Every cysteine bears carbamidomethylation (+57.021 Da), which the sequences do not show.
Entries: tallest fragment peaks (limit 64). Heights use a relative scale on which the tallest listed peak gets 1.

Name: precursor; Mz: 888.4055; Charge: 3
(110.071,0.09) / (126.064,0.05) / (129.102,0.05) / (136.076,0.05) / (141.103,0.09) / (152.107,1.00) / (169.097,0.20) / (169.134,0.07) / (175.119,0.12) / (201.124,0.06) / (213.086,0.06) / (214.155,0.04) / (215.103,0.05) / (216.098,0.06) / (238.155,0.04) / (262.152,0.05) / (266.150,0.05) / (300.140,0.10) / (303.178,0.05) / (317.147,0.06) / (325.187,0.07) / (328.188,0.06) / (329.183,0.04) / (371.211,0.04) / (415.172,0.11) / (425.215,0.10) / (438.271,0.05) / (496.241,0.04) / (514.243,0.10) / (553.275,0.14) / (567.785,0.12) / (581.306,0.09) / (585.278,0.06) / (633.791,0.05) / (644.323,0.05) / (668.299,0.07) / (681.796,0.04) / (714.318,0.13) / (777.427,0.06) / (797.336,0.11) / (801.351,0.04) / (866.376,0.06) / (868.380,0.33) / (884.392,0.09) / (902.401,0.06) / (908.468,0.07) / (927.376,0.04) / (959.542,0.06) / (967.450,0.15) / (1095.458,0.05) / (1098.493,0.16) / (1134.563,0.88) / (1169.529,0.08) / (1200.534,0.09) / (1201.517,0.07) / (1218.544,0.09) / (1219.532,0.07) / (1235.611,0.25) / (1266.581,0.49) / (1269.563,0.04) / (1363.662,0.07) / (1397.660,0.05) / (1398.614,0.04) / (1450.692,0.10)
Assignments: y11 1266.581 | y7 868.380 | y9 1098.493 | y8 967.450 | y4 553.275 | b6 714.318 | y1 175.119 | b3 415.172 | y6 797.336 | int(PAM) 300.140 | b4 514.243 | b8-H2O 884.392 | imm. H 110.071 | y10 1169.529 | b11 1201.517 | y5 668.299 | b8 902.401 | b5 585.278 | y11^2 633.791 | imm. Y 136.076 | int(PDSK[+68.0262]) 496.241 | b7 801.351
Peptide call: NYHVAESTPDSK[+68.0262]PAMVAEDYTNR
Probability: 0.99
Elemental formula: C114H171N31O41S
Matched intensity: 37%
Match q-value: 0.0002
Source protein: Ribosomal RNA large subunit methyltransferase K/L (rlmL, P75864)
Position in protein: 376-398
Measured neutral mass: 2662.195 Da

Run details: Sample from Escherichia coli. Digestion: trypsin. These are HCD spectra acquired on Q Exactive.